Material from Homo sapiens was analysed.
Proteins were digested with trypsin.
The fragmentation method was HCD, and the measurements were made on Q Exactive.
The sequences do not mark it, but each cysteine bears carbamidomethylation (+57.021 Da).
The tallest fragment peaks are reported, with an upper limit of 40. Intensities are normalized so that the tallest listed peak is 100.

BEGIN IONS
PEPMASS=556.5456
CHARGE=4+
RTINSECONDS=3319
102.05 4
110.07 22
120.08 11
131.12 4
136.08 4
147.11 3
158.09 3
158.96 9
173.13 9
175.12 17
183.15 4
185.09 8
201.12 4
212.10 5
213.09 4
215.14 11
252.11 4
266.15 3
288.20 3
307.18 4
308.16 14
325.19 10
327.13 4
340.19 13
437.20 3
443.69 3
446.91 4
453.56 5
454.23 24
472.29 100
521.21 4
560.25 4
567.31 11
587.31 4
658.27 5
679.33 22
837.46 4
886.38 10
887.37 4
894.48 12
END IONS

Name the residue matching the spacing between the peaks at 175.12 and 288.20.
Spacing 113.08 -> leucine or isoleucine (L/I), residue mass 113.08.

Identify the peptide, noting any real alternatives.
NPLEIVSIPDNHGHIDPSLR
Posterior probability: 0.99
Close rivals: none

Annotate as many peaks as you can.
472.29 is y4, 454.23 is b4, 679.33 is y12^2+, 110.07 is immonium H, 175.12 is y1, 308.16 is b3-NH3, 340.19 is PLE internal, 894.48 is y8, 567.31 is b5, 325.19 is b3, 173.13 is SI-CO internal, 185.09 is PS internal, 212.10 is b2, 658.27 is PDNHGH internal, 837.46 is y7, 587.31 is y5, 213.09 is PD internal, 252.11 is NH internal, 307.18 is b3-H2O, 201.12 is SI internal, 327.13 is PDN internal, 521.21 is PDNHG internal, 102.05 is immonium E, 288.20 is y2, 158.09 is y1-NH3, 437.20 is b4-NH3

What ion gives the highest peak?
The identity of the m/z 472.29 peak is y4: the last 4 residues (PSLR), charge 1+.

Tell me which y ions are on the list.
y1, y2, y4, y5, y7, y8 and y12.

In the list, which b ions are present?
b2, b3, b4 and b5.